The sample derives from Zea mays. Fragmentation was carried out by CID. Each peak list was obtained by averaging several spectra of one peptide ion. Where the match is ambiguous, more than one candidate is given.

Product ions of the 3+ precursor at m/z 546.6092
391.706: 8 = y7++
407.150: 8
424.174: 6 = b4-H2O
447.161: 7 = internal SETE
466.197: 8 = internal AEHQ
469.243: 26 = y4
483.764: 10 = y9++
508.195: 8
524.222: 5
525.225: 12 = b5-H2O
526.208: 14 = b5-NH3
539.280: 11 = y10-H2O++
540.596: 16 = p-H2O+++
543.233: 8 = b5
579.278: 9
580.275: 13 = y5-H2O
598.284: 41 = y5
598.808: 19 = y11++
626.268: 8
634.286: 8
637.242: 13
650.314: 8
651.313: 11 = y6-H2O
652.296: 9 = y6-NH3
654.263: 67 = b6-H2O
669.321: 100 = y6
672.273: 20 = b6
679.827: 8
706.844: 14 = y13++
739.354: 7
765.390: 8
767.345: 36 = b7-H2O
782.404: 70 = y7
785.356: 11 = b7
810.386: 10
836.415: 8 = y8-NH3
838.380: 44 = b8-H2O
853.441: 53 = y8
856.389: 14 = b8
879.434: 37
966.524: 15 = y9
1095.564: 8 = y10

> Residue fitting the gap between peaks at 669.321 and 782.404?
The match is leucine or isoleucine (L/I): gap 113.083, residue mass 113.084.

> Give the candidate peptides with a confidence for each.
1) QPSETELALAEHQGK [99%]

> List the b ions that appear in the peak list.
b5, b6, b7 and b8.

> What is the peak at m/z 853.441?
The annotation at m/z 853.441 is y8, which stands for the last 8 residues (ALAEHQGK), charge 1+.

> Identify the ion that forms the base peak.
The ion y6 gives the peak at m/z 669.321; it corresponds to the last 6 residues (AEHQGK), charge 1+.